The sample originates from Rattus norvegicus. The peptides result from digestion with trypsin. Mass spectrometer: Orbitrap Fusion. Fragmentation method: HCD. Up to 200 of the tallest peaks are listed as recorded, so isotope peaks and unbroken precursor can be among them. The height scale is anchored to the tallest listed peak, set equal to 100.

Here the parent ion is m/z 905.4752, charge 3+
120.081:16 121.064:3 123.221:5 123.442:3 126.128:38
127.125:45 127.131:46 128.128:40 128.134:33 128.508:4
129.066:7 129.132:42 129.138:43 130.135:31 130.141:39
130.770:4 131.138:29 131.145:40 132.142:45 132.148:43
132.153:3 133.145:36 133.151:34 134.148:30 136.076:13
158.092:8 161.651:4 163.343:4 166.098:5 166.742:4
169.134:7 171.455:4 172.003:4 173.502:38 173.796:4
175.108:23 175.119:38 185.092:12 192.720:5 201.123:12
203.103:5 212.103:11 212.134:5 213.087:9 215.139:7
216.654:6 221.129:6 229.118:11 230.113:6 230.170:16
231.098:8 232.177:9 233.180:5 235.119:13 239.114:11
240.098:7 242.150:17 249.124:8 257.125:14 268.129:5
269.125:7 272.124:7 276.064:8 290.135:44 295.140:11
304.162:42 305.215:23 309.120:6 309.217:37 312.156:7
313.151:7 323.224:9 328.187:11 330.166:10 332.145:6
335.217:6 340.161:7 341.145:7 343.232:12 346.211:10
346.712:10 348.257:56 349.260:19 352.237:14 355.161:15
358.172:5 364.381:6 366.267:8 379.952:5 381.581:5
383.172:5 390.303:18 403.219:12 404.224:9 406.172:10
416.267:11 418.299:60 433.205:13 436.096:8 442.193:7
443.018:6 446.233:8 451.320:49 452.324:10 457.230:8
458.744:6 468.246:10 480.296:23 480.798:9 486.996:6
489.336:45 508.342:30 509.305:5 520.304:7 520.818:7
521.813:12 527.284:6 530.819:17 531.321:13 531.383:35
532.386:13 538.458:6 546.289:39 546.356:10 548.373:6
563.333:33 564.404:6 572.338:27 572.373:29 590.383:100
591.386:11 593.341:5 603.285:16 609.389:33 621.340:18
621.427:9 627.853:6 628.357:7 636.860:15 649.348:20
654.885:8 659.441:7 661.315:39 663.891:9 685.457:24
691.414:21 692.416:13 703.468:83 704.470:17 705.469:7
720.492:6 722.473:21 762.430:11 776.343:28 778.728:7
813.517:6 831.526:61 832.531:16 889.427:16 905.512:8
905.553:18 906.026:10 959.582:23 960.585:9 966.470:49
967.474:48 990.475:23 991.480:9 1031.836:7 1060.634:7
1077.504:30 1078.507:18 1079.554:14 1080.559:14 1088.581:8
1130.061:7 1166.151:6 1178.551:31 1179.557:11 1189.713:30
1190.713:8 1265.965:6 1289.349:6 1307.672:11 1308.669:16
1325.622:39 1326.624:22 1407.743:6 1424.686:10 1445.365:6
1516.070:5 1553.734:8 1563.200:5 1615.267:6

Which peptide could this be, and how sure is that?
(+304.21)-IATIQQTTEVFTSTLDDLEER (almost certain, 99%)

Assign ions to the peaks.
120.081 imm F, 126.128 reporter ion, 127.125 reporter ion, 127.131 reporter ion, 128.128 reporter ion, 128.134 reporter ion, 129.132 reporter ion, 129.138 reporter ion, 130.135 reporter ion, 130.141 reporter ion, 131.138 reporter ion, 131.145 reporter ion, 132.142 reporter ion, 132.148 reporter ion, 132.153 reporter ion, 133.145 reporter ion, 133.151 reporter ion, 134.148 reporter ion, 158.092 y_1-NH3, 175.108 int(TT-CO), 175.119 y_1, 185.092 int(TT-H2O), 201.123 int(EV-CO), 203.103 int(TT), 212.103 int(QT-H2O), 213.087 int(TE-H2O), 215.139 int(TI), 221.129 int(FT-CO), 229.118 int(EV), 230.113 int(QT), 231.098 int(TE), 242.150 int(IQ), 249.124 int(FT), 257.125 int(QQ), 272.124 int(TST-H2O), 290.135 int(TST), 304.162 y_2, 305.215 cleaved tag, 312.156 int(TEV-H2O), 330.166 int(TEV), 332.145 int(TTE), 340.161 int(QQT-H2O), 358.172 int(QQT), 390.303 a_1, 403.219 int(TSTL), 418.299 b_1, 433.205 y_3, 457.230 int(LDDL), 489.336 b_2, 546.289 y_4, 572.373 b_3-H2O, 590.383 b_3, 591.386 b_3 isotope, 661.315 y_5, 685.457 b_4-H2O, 703.468 b_4, 704.470 b_4 isotope, 705.469 b_4 2nd isotope, 776.343 y_6, 813.517 b_5-H2O, 831.526 b_5, 832.531 b_5 isotope, 889.427 y_7, 959.582 b_6, 960.585 b_6 isotope, 990.475 y_8, 991.480 y_8 isotope, 1060.634 b_7, 1077.504 y_9, 1078.507 y_9 isotope, 1178.551 y_10, 1179.557 y_10 isotope, 1325.622 y_11, 1326.624 y_11 isotope, 1424.686 y_12, 1553.734 y_13

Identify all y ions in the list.
y1, y2, y3, y4, y5, y6, y7, y8, y9, y10, y11, y12 and y13.

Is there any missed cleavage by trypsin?
It has none.

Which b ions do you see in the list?
b1, b2, b3, b4, b5, b6 and b7.